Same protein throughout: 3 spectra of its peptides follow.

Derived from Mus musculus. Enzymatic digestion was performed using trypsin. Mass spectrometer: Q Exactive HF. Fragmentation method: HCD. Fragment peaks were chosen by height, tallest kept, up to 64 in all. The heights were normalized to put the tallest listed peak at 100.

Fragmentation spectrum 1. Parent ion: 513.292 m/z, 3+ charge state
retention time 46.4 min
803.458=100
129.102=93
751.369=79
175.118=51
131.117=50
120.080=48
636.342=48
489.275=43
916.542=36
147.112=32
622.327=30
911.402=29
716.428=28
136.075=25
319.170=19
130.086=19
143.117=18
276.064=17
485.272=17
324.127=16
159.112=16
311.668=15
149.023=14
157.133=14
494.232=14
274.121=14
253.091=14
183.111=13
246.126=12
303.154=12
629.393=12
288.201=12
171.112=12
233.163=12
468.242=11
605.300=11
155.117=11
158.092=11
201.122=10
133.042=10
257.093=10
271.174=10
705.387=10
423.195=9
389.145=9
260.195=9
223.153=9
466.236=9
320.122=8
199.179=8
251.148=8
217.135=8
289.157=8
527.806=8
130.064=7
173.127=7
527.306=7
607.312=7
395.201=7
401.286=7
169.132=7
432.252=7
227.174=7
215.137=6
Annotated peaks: 175.12 y1 +R; 288.20 y2 +L; 401.29 y3 +I; 629.39 y5 +DL; 716.43 y6 +S; 803.46 y7 +S; 916.54 y8 +L; 527.31 y9²⁺ +H; 705.39 y13²⁺; 485.27 b5; 622.33 b6 +H; 311.67 b6²⁺; 158.09 y1-NH3; 271.17 y2-NH3; 183.11 b2-NH3; 468.24 b5-NH3; 605.30 b6-NH3; 303.15 b6-NH3²⁺; 324.13 internal ADH; 423.20 internal VADH; 527.81 y9²⁺ iso1
Proposed peptide: KAVADHLSSDLILR
Conf.: 99%
Other possibilities: none in contention
Probable co-eluting peptide: LC[Carbamidomethyl]DFGISGR, 2+, precursor 512.74. Ions: 274.12 b2; 319.17 y3; 389.15 b3; 432.25 y4; 489.28 y5; 636.34 y6; 751.37 y7; 911.40 y8

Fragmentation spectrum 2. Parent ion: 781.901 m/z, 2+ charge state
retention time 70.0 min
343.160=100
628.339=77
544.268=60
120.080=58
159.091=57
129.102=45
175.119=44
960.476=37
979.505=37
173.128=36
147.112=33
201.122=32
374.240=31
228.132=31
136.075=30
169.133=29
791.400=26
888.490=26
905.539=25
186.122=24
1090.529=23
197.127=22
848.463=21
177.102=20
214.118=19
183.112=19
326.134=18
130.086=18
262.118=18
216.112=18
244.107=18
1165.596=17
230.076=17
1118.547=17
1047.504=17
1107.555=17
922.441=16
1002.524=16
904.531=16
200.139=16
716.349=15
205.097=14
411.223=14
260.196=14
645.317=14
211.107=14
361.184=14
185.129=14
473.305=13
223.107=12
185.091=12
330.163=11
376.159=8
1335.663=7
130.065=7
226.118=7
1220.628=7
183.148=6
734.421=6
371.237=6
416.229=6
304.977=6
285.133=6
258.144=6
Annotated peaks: 147.11 y1 +K; 260.20 y2 +L; 374.24 y3 +N; 473.31 y4 +V; 734.42 y6 +NF; 848.46 y7 +N; 979.51 y8 +M; 1107.56 y9 +Q; 1220.63 y10 +L; 1335.66 y11 +D; 228.13 b2 +LN; 343.16 b3 +D; 129.10 y1-H2O; 130.09 y1-NH3; 416.23 y7-NH3²⁺; 1090.53 y9-NH3; 716.35 y12-H2O²⁺; 211.11 b2-NH3; 326.13 b3-NH3; 200.14 a2; 361.18 internal NFV; 376.16 internal NNF; 120.08 imm F
Proposed peptide: LNDLQMNNFVNLK
Conf.: 99%
Other possibilities: none in contention

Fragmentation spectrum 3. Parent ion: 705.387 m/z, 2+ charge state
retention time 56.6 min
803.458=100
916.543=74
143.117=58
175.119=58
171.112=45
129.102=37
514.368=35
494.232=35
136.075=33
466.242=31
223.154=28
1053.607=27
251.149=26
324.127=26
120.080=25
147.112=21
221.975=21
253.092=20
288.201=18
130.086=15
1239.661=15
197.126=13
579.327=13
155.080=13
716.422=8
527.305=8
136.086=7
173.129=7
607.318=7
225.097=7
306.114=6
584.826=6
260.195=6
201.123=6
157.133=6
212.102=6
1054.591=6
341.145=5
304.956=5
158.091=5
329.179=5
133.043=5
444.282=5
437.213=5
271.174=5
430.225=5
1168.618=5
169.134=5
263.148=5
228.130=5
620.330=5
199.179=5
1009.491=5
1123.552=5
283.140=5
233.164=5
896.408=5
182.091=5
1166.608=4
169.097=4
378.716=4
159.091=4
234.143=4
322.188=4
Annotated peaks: 175.12 y1 +R; 288.20 y2 +L; 514.37 y4 +LI; 716.42 y6 +SD; 803.46 y7 +S; 916.54 y8 +L; 1053.61 y9 +H; 527.31 y9²⁺; 1168.62 y10 +D; 584.83 y10²⁺; 1239.66 y11 +A; 620.33 y11²⁺; 171.11 b2 +AV; 494.23 b5 +ADH; 607.32 b6 +L; 896.41 b9 +SSD; 1009.49 b10 +L; 158.09 y1-NH3; 271.17 y2-NH3; 143.12 a2; 466.24 a5; 173.13 internal LS-CO; 201.12 internal LS; 223.15 internal HL-CO; 225.10 internal DH-CO; 251.15 internal HL; 253.09 internal DH; 324.13 internal ADH; 437.21 internal ADHL
Proposed peptide: AVADHLSSDLILR
Conf.: 99%
Other possibilities: none in contention

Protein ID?
RNA helicase (Ddx43, D3Z6P9).

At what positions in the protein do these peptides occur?
LNDLQMNNFVNLK (374-386), KAVADHLSSDLILR (495-508), AVADHLSSDLILR (496-508).

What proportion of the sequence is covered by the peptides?
Coverage 4% (27/646 residues).